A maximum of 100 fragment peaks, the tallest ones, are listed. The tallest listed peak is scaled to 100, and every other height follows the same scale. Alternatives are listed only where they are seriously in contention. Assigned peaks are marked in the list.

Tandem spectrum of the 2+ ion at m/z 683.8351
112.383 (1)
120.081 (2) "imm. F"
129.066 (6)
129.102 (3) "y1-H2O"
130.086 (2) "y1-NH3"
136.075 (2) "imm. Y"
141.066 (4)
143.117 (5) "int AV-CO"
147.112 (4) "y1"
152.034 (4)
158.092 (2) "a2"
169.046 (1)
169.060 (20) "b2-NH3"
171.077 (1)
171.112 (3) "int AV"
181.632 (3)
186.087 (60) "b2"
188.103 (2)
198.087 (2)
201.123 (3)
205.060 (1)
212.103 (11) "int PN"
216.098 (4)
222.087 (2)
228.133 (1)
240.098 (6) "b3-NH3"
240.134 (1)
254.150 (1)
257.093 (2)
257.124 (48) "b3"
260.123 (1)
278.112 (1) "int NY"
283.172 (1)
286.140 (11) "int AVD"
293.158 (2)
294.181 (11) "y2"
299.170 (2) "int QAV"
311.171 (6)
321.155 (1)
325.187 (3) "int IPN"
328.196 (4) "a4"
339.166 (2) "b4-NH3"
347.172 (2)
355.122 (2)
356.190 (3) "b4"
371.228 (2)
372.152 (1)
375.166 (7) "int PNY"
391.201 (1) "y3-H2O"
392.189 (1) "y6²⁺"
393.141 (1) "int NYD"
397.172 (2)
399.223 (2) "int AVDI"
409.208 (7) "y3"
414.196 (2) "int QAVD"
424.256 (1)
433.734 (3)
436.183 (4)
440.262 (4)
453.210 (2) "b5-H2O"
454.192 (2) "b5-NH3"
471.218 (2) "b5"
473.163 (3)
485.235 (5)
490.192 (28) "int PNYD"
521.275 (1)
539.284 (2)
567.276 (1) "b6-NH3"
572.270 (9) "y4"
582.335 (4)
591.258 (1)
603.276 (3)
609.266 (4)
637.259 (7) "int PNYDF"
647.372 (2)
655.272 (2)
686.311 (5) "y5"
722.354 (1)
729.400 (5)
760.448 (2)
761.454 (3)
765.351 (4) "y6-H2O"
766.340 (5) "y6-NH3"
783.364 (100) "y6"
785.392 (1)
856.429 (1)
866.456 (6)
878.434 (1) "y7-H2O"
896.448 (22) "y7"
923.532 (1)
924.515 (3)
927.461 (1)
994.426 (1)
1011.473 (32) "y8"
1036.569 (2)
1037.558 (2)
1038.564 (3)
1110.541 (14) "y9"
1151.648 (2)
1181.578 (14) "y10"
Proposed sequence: GQAVDIPNYDFK
Posterior probability: 99%
Error: -0.6 ppm
Cleavages seen: 10 of 11
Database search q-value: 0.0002
Observed mass: 1365.656 Da

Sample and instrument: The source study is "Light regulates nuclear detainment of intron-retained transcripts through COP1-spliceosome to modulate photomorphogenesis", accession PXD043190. In terms of species, the sample is from Arabidopsis thaliana. Recorded for this sample: genotype: DCS3 overexpression (HA tag); treatment: immunoprecipitation bait DCS3 (HA tag). Protease for the digest: trypsin. The fragmentation method was HCD, and the measurements were made on Orbitrap Fusion.